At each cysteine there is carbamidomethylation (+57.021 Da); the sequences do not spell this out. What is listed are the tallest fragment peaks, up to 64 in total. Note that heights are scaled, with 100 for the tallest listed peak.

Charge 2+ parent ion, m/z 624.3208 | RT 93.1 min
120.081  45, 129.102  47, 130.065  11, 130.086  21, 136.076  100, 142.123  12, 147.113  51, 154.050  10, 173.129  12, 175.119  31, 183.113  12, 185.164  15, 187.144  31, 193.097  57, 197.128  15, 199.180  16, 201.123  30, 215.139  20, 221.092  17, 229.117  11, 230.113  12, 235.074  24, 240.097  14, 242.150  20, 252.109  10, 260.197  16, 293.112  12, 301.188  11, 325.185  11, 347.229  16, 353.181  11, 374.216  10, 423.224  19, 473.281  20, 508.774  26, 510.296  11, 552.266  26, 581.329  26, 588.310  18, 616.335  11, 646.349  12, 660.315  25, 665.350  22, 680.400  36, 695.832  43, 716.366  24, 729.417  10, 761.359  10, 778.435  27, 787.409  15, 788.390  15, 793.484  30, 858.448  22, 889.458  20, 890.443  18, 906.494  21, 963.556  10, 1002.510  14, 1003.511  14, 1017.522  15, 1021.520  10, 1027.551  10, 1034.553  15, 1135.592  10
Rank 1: GYSM(+15.99)IVAYSLK [high]
Elemental formula: C57H90N12O17S
Explained intensity: 34%
Cleavages seen: 8 of 10
Organism: Homo sapiens
Peak annotations:
120.081  45 (n/a), 129.102  47 (y1-H2O), 130.065  11 (n/a), 130.086  21 (y1-NH3), 136.076  100 (Imm-Y), 142.123  12 (n/a), 147.113  51 (y1), 154.050  10 (n/a), 173.129  12 (n/a), 175.119  31 (n/a), 183.113  12 (n/a), 185.164  15 (n/a), 187.144  31 (n/a), 193.097  57 (a2), 197.128  15 (n/a), 199.180  16 (n/a), 201.123  30 (n/a), 215.139  20 (n/a), 221.092  17 (b2), 229.117  11 (n/a), 230.113  12 (n/a), 235.074  24 (n/a), 240.097  14 (n/a), 242.150  20 (n/a), 252.109  10 (n/a), 260.197  16 (y2), 293.112  12 (n/a), 301.188  11 (n/a), 325.185  11 (n/a), 347.229  16 (y3), 353.181  11 (n/a), 374.216  10 (n/a), 423.224  19 (n/a), 473.281  20 (n/a), 508.774  26 (n/a), 510.296  11 (y4), 552.266  26 (n/a), 581.329  26 (y5), 588.310  18 (n/a), 616.335  11 (n/a), 646.349  12 (n/a), 660.315  25 (n/a), 665.350  22 (n/a), 680.400  36 (y6), 695.832  43 (n/a), 716.366  24 (n/a), 729.417  10 (n/a), 761.359  10 (n/a), 778.435  27 (n/a), 787.409  15 (n/a), 788.390  15 (n/a), 793.484  30 (y7), 858.448  22 (n/a), 889.458  20 (n/a), 890.443  18 (n/a), 906.494  21 (n/a), 963.556  10 (y9-CH4SO), 1002.510  14 (n/a), 1003.511  14 (n/a), 1017.522  15 (n/a), 1021.520  10 (n/a), 1027.551  10 (y9), 1034.553  15 (n/a), 1135.592  10 (n/a)
Probable second peptide in the scan: LTQQLIEFEK/2 at m/z 624.85, with 215.139 (b2) | 423.224 (y3) | 552.266 (y4) | 665.350 (y5) | 778.435 (y6) | 906.494 (y7) | 1034.553 (y8) | 1135.592 (y9)

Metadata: Derived from Homo sapiens. Experimental condition: strain: SUM159; material: cancer cells; resistance: MZ1-resistant; extract: total proteome. Protease for the digest: trypsin. The technique used to fragment the peptides was HCD.